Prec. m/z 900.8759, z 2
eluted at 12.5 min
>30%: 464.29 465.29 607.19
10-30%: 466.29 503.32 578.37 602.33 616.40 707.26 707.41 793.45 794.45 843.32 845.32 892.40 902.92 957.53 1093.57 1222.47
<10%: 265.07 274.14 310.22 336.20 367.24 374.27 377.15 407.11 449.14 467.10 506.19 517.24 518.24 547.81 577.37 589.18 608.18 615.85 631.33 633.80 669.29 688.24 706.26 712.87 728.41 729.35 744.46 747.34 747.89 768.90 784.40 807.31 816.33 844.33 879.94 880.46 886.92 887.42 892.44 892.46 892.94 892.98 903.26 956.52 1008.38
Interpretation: CESGECVHYSEIPGYK
Confidence: 90%
Other candidates: nothing close
PTMs: none
Formula: C77H113N19O27S2
Mass error: -6.8 ppm
Backbone bonds with an ion: 10 of 15
Source protein: Probable ATP-dependent permease (ADP1, P25371)
Residues: 296-311
Species: Saccharomyces cerevisiae
Precursor neutral mass: 1799.737 Da
Order taken from the database: C1-G4, C6-V7, Y15-K16
Peak labels: 464.29 = y4 | 793.45 = y7 | 1093.57 = y9 | 845.32 = b8 | 794.45 = y7 isotope | 577.37 = y5 | 1008.38 = b9 | 956.52 = y8 | 712.87 = y12++ | 367.24 = y3 | 706.26 = y6 | 506.19 = b5 | 377.15 = b4 | 310.22 = y2

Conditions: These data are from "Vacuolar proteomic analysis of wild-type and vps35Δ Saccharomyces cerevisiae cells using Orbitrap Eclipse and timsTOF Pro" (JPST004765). Species of origin: Saccharomyces cerevisiae. Cleaved with trypsin. Fragment tolerance: 0.5 m/z.